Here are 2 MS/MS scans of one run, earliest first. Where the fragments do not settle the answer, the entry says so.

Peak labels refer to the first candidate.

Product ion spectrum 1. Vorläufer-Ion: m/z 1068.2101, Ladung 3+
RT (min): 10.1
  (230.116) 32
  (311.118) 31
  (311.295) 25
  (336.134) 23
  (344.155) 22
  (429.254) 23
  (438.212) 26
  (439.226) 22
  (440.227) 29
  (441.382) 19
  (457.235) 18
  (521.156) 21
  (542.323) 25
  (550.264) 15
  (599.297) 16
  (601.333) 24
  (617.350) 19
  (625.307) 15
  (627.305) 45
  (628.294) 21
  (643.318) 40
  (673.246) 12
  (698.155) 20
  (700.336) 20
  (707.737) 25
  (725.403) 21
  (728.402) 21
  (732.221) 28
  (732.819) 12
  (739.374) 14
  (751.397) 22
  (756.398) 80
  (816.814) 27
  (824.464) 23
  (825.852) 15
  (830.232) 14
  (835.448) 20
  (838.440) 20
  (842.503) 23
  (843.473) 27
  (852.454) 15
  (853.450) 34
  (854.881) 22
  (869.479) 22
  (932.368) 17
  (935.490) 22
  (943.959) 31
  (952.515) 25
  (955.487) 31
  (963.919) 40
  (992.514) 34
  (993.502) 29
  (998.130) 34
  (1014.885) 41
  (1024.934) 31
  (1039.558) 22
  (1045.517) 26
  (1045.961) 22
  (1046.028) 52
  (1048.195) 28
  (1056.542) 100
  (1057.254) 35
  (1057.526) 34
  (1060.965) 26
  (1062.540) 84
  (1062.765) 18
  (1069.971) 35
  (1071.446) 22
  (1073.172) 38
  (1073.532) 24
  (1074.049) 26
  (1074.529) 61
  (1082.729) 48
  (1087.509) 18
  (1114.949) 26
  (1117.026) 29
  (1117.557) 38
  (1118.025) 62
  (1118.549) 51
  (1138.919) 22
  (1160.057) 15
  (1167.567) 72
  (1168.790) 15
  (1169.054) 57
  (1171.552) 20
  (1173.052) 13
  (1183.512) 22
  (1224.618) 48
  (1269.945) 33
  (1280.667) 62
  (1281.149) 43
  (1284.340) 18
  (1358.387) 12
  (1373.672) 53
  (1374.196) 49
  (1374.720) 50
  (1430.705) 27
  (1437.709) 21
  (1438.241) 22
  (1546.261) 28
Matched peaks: none made
Possible sequences: unknown

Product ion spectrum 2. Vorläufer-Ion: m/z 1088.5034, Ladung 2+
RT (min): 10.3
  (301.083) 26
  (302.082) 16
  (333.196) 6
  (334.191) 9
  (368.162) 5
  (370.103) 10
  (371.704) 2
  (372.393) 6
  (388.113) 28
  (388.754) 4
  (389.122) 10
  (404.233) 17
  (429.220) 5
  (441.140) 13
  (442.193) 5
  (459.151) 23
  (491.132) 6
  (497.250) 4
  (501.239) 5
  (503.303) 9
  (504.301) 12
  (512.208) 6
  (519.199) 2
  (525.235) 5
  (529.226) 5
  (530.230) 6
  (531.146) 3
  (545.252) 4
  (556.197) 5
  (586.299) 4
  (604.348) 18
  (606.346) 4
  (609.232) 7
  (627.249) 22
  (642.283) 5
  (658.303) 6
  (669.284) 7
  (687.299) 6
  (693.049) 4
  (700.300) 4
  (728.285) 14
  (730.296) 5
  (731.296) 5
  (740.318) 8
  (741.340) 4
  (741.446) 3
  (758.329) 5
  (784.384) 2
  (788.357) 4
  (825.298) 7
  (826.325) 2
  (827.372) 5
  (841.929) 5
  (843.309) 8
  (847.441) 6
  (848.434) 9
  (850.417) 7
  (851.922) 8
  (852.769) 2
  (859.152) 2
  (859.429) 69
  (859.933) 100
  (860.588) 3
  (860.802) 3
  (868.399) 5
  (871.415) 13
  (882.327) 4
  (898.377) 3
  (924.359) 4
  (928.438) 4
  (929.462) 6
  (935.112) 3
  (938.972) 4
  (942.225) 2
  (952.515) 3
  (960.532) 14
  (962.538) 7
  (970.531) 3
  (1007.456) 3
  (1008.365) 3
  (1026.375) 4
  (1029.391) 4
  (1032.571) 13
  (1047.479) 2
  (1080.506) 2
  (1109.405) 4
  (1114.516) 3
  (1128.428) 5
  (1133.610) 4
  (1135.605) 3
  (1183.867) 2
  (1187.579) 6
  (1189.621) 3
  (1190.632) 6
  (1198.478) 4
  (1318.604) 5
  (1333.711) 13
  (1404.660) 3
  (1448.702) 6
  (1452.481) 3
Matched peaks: 301.083: b2, 333.196: y2, 370.103: b3-H2O, 388.113: b3, 404.233: y3, 441.140: b4-H2O, 442.193: int(PATDG), 459.151: b4, 503.303: y4, 529.226: int(PATDGS), 556.197: b5, 604.348: y5, 609.232: b6-H2O, 627.249: b6, 728.285: b7, 825.298: b8-H2O, 843.309: b8, 847.441: y7, 850.417: y17-H2O++, 859.429: y17++, 859.933: y17++ isotope, 882.327: b9-H2O, 929.462: y19-H2O++, 960.532: y8, 1026.375: b11-H2O, 1189.621: y11, 1198.478: b13-H2O, 1333.711: y13, 1448.702: y14
Possible sequences:
- YDSAPATDGSGTALGWTVAWK with a sodium ion in place of a proton (+21.982 Da); the site is not settled	90%
Taxon: Streptomyces avidinii

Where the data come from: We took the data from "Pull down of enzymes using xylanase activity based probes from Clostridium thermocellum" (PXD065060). Derived from Acetivibrio thermocellus DSM 2360. Sample conditions: strain: DSM 2360; material: secretome; medium: MTC medium with cellobiose; treatment: vehicle (DMSO). Protease used: trypsin. Spectra from timsTOF HT.